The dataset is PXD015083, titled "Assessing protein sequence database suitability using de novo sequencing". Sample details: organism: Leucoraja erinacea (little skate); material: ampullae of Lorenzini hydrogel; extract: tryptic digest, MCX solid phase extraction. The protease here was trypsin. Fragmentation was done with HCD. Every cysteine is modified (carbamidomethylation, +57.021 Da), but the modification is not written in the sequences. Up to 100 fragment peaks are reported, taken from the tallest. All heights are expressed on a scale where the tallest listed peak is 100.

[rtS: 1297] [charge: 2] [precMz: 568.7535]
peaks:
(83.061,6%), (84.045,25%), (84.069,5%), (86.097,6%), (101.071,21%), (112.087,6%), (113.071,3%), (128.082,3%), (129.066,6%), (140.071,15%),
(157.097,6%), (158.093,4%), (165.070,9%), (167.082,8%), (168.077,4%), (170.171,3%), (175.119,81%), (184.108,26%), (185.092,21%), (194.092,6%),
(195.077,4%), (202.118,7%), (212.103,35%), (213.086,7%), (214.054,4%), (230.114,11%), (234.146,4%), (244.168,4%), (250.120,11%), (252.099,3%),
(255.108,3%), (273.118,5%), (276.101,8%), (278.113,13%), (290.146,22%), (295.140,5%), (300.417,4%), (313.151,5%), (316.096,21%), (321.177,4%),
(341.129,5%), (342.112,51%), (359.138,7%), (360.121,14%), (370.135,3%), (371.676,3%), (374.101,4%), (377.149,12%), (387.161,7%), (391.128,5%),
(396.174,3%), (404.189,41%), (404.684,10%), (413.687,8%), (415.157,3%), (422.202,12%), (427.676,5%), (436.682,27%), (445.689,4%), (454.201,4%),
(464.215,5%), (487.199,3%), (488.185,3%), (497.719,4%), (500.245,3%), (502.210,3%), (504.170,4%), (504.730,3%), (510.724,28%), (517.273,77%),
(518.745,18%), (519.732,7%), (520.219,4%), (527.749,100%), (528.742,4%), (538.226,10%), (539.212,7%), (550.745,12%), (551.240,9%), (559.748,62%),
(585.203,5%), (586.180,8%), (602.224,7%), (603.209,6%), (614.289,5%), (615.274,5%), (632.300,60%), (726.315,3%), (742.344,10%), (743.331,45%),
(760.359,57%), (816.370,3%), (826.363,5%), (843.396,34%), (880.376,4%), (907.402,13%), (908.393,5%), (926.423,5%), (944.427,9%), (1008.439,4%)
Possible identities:
1. QTM(+15.99)QN(+0.98)LNDR (0.99)
Backbone bonds with an ion: 8 of 8
Source protein: Keratin, type I cytoskeletal 24 (KRT24, Q2M2I5)
Location: 142-150
Neutral mass: 1135.492 Da
Order taken from the database: none
Assigned peaks: 84.05 -> imm. Q-NH3, 86.10 -> imm. L/I, 101.07 -> a(1), 112.09 -> imm. R-NH3, 158.09 -> y(1)-NH3, 175.12 -> y(1), 202.12 -> a(2), 212.10 -> b(2)-H2O, 213.09 -> b(2)-NH3, 230.11 -> b(2), 273.12 -> y(2)-NH3, 276.10 -> int. M(+15.99)Q, 290.15 -> y(2), 313.15 -> b(3)-CH4SO, 359.14 -> b(3)-H2O, 360.12 -> b(3)-NH3, 371.68 -> y(6)-H2O(2+), 377.15 -> b(3), 387.16 -> y(3)-NH3, 391.13 -> int. M(+15.99)QN(+0.98), 404.19 -> y(3), 422.20 -> y(7)-CH4SO(2+), 445.69 -> y(7)-NH3(2+), 454.20 -> y(7)(2+), 487.20 -> b(4)-H2O, 488.19 -> b(4)-NH3, 500.25 -> y(4)-NH3, 504.73 -> y(8)(2+), 517.27 -> y(4), 559.75 -> precursor-H2O(2+), 602.22 -> b(5)-H2O, 603.21 -> b(5)-NH3, 614.29 -> y(5)-H2O, 615.27 -> y(5)-NH3, 632.30 -> y(5), 742.34 -> y(6)-H2O, 743.33 -> y(6)-NH3, 760.36 -> y(6), 843.40 -> y(7)-CH4SO, 907.40 -> y(7), 1008.44 -> y(8)